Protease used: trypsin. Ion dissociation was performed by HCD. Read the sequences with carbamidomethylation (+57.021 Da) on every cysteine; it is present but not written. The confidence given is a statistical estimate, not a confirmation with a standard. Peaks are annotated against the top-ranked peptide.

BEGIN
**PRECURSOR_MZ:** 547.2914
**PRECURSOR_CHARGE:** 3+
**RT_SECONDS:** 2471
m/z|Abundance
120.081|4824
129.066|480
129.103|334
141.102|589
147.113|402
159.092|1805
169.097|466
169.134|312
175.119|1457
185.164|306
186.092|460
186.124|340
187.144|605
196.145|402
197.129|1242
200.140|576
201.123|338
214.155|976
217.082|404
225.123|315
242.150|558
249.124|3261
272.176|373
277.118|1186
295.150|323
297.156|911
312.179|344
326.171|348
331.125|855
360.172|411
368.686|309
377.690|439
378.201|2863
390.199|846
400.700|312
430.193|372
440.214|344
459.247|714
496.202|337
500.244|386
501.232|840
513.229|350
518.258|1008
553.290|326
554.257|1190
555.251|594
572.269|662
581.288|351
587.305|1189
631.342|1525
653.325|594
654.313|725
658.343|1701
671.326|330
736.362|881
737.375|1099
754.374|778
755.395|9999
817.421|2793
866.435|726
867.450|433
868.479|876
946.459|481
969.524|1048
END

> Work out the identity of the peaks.
m/z 755.395: y6
m/z 120.081: imm. F
m/z 378.201: y6^2+
m/z 658.343: y5
m/z 175.119: y1
m/z 554.257: b5-H2O
m/z 587.305: y4
m/z 969.524: y8
m/z 214.155: a2
m/z 297.156: int(PAQ)
m/z 868.479: y7
m/z 331.125: int(TDN)
m/z 754.374: b7-H2O
m/z 654.313: b6-NH3
m/z 459.247: y3
m/z 572.269: b5
m/z 653.325: b6-H2O
m/z 141.102: int(PA-CO)
m/z 242.150: b2
m/z 169.097: int(PA)
m/z 867.450: b8-H2O
m/z 217.082: int(TD)
m/z 430.193: int(TDNV)
m/z 581.288: int(PAQFH)
m/z 326.171: b3-NH3
m/z 312.179: y2
m/z 440.214: b4-H2O
m/z 201.123: int(VT)
m/z 295.150: y2-NH3
m/z 225.123: b2-NH3

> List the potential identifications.
- QITDNVTIPAQFHR (99%)
Apparently also in the isolation window: FEWLQNEK, charge 2, m/z 547.27; its peaks: y1 147.113, b2 277.118, y3 390.199, y4 518.258, y5 631.342, y6 817.421, y7 946.459